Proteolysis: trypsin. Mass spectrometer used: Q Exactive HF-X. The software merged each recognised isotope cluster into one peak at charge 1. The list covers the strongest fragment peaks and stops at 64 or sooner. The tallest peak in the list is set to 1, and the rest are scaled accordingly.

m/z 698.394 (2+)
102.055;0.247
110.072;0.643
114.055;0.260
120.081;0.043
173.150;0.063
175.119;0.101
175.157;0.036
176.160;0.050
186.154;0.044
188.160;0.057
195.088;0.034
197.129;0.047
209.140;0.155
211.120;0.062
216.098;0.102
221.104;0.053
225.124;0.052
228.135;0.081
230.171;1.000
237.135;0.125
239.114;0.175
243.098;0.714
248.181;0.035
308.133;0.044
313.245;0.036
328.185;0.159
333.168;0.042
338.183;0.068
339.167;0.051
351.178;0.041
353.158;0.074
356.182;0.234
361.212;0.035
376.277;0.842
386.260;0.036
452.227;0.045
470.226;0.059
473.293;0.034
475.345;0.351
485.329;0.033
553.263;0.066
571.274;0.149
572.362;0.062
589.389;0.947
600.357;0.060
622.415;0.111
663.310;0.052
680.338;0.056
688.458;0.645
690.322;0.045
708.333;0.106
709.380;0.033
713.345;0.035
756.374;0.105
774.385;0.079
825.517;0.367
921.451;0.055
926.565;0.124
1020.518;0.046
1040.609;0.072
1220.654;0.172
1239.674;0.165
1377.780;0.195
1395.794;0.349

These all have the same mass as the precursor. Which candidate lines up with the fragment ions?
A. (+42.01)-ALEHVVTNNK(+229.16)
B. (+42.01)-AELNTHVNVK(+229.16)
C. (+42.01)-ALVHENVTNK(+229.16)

(+42.01)-AELNTHVNVK(+229.16), listed as B.

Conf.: 99%
Labelled peaks:
mz,ion
102.055,imm. E
110.072,imm. H
114.055,b1
209.140,int HV-28
211.120,int TH-28
216.098,int NT
221.104,int TH-18
228.135,int LN
230.171,cleaved tag
237.135,int HV
239.114,int TH
243.098,b2
328.185,a3
338.183,int THV
351.178,int HVN
353.158,int NTH
356.182,b3
376.277,y1
452.227,int NTHV
470.226,b4
475.345,y2
553.263,b5-18
571.274,b5
572.362,y3-17
589.389,y3
680.338,a6
688.458,y4
690.322,b6-18
708.333,b6
825.517,y5
921.451,b8
926.565,y6
1020.518,b9
1040.609,y7